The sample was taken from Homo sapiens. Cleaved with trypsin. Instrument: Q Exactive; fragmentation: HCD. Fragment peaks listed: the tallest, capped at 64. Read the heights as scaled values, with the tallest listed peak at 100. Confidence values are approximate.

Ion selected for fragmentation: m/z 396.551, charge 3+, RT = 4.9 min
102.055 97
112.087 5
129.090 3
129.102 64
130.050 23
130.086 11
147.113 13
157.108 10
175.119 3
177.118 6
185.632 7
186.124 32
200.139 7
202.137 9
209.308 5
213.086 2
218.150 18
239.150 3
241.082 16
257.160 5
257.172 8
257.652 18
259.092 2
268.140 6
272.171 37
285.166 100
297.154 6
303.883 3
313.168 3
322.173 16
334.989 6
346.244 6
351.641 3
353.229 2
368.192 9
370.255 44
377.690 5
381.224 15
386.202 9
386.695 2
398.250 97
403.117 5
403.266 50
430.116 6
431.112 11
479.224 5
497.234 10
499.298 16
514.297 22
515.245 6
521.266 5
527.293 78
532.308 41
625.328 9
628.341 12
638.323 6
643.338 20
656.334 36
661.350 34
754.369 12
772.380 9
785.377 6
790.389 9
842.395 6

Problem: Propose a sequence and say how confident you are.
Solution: RQLEEEGKAK - secure

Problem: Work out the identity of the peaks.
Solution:
147.113 y1
218.150 y2
346.244 y3
403.266 y4
202.137 y4^2
532.308 y5
661.350 y6
790.389 y7
285.166 b2
398.250 b3
527.293 b4
656.334 b5
785.377 b6
842.395 b7
521.266 b9^2
129.102 y1-18
130.086 y1-17
200.139 y2-18
514.297 y5-18
257.652 y5-18^2
643.338 y6-18
322.173 y6-18^2
772.380 y7-18
386.695 y7-18^2
268.140 b2-17
381.224 b3-17
638.323 b5-18
257.172 a2
370.255 a3
499.298 a4
628.341 a5
186.124 GK internal
241.082 EE-18 internal
257.160 GKA internal
259.092 EE internal
386.202 EGKA internal
102.055 imm E
112.087 imm R-17

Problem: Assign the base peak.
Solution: That peak, m/z 285.166, is b2: the first 2 residues (RQ), charge 1+.

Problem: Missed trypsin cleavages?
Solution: Yes, 2; the enzyme did not cut after R1 and K8.

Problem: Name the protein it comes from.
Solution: Myosin-6 (MYH6, P13533), residues 1319 to 1328.

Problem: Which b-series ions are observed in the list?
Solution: b2, b3, b4, b5, b6, b7 and b9.